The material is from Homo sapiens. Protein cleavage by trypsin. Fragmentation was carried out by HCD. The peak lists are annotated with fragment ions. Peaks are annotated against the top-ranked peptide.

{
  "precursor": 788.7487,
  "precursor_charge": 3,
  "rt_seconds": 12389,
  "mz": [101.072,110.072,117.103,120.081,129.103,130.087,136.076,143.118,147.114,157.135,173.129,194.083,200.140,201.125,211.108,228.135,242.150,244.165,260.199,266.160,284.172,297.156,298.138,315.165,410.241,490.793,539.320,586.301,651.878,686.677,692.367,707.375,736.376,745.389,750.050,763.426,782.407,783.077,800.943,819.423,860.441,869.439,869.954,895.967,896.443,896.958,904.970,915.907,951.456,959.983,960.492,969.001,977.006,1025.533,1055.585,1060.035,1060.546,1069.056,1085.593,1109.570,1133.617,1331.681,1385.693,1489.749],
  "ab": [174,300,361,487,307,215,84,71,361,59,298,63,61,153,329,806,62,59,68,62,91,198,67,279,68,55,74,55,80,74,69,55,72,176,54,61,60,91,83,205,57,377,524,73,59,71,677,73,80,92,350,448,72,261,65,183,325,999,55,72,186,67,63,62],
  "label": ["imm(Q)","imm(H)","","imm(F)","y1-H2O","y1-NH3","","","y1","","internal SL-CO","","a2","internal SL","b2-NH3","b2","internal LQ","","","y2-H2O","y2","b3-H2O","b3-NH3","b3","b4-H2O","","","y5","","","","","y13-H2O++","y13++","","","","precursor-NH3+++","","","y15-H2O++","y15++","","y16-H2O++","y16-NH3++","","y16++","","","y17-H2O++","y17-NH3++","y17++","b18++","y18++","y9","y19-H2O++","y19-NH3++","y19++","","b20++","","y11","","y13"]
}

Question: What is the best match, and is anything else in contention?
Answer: VQSLQATFGTFESILRSSQHK
How sure: 99%

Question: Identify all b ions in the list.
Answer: b2, b3, b18 and b20.